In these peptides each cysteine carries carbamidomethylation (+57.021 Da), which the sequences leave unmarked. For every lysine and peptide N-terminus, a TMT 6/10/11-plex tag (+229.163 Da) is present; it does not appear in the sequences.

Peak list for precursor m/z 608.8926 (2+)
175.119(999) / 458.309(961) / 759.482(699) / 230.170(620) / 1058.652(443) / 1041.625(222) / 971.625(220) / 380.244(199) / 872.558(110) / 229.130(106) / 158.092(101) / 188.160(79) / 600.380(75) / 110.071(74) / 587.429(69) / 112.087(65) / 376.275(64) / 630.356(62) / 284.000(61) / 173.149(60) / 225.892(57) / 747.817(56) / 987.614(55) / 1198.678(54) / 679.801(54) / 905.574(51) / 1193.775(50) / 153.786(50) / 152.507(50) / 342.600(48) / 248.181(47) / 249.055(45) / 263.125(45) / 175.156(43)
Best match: KGDIVAR
Conf.: 0.90
Competing matches: none close
PTMs: only the fixed ones
Calculated mass: 1215.7705 Da
Mass error: +0.1 ppm
Share of listed intensity explained: 68%
Bonds covered: 5 of 6
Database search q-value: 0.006
Precursor neutral mass: 1215.771 Da
Residues the ladder does not order: G2-D3
Fragment assignments:
m/z 112.087: imm R-NH3
m/z 158.092: y1-NH3
m/z 175.119: y1
m/z 229.130: y2-NH3
m/z 230.170: cleaved tag
m/z 458.309: y4
m/z 587.429: b1
m/z 600.380: precursor-NH3++
m/z 630.356: y6
m/z 759.482: b3
m/z 872.558: b4
m/z 971.625: b5

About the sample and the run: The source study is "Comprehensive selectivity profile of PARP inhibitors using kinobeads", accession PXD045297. The sample was obtained from Homo sapiens. Digestion enzyme: trypsin.